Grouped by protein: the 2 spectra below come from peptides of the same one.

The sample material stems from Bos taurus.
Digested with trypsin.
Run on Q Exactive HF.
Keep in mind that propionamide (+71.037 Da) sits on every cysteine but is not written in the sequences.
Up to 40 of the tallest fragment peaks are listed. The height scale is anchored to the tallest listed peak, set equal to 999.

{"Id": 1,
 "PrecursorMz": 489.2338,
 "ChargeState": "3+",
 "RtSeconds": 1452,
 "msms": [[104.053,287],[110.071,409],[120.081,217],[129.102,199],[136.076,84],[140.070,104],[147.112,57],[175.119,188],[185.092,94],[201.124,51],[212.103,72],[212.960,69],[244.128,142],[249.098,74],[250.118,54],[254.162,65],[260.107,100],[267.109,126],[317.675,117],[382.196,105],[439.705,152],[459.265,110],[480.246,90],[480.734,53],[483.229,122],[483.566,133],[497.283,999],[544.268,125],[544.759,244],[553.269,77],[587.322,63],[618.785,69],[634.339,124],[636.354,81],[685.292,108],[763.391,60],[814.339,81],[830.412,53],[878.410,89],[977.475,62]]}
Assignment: QTMQVDEHPRPQ
Confidence in the match: high
Fragment assignments:
* 104.053 = immonium M
* 110.071 = immonium H
* 212.103 = b2-H2O
* 244.128 = y2
* 249.098 = int(EH-H2O)
* 254.162 = int(PR)
* 260.107 = int(MQ)
* 267.109 = int(EH)
* 317.675 = y5++
* 382.196 = y6++
* 439.705 = y7++
* 480.246 = y8-H2O++
* 480.734 = y8-NH3++
* 483.229 = parent-H2O+++
* 483.566 = parent-NH3+++
* 497.283 = y4
* 544.268 = y9-H2O++
* 544.759 = y9-NH3++
* 553.269 = y9++
* 618.785 = y10++
* 634.339 = y5
* 685.292 = b6-H2O
* 763.391 = y6
* 814.339 = b7-H2O
* 878.410 = y7
* 977.475 = y8

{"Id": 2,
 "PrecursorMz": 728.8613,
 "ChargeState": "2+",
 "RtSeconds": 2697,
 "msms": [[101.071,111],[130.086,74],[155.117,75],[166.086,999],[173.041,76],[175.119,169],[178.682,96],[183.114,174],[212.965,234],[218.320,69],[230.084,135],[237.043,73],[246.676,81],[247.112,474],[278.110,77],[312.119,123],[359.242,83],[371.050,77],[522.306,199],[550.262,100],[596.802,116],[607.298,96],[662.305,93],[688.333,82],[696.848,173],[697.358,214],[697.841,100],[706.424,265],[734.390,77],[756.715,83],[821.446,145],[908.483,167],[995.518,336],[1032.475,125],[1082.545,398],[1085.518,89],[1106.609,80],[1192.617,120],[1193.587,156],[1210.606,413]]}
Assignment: VM(ox)QSSSDAIYLAR
Confidence in the match: high
Fragment assignments:
* 101.071 = immonium Q
* 175.119 = y1
* 183.114 = b2-CH4SO
* 247.112 = b2
* 359.242 = y3
* 522.306 = y4
* 596.802 = y11-H2O++
* 706.424 = y6
* 821.446 = y7
* 908.483 = y8
* 995.518 = y9
* 1082.545 = y10
* 1193.587 = y11-NH3
* 1210.606 = y11

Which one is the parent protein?
3-ketoacyl-CoA thiolase, mitochondrial (ACAA2, Q3T0R7).

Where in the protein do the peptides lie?
VMQSSSDAIYLAR (59-71), QTMQVDEHPRPQ (215-226).

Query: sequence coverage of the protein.
The sequence coverage is 25 of 397 residues, equal to 6%.